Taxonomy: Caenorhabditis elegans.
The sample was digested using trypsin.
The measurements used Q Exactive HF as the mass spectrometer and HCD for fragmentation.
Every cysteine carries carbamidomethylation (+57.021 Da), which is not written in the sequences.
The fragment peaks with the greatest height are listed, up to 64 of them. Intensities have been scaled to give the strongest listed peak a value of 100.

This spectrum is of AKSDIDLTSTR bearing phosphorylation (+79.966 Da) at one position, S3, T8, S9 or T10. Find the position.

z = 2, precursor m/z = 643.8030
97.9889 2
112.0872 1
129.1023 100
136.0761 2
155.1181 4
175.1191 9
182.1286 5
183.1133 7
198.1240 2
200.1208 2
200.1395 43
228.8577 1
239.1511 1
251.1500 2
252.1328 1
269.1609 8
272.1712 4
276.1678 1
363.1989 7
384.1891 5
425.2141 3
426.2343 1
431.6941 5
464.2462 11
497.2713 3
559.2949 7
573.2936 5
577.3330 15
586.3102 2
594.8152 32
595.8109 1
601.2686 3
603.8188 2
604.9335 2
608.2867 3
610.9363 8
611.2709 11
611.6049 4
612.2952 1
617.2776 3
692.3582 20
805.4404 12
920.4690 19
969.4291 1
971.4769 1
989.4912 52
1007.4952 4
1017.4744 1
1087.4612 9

The modification is assigned to S3: AKS(+79.97)DIDLTSTR. The ion evidence from y5 at 577.3330, y6 at 692.3582 and y8 at 920.4690 matches a modified S3 and not a modification on T8. The fragment evidence, y5 at 577.3330, y6 at 692.3582 and y8 at 920.4690, agrees with S3 but not with S9. Ion evidence (y5 at 577.3330, y6 at 692.3582 and y8 at 920.4690) fits S3, not T10.

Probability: 99%
Identified fragments:
m/z 112.09: immonium R-NH3
m/z 175.12: y1
m/z 182.13: b2-H2O
m/z 183.11: b2-NH3
m/z 200.14: b2
m/z 269.16: b3-H3PO4
m/z 276.17: y2
m/z 363.20: y3
m/z 384.19: b4-H3PO4
m/z 464.25: y4
m/z 497.27: b5-H3PO4
m/z 559.29: y10-H3PO4++
m/z 577.33: y5
m/z 594.82: prec-H3PO4++
m/z 608.29: y10++
m/z 612.30: b6-H3PO4
m/z 692.36: y6
m/z 805.44: y7
m/z 920.47: y8
m/z 989.49: y9-H3PO4
m/z 1087.46: y9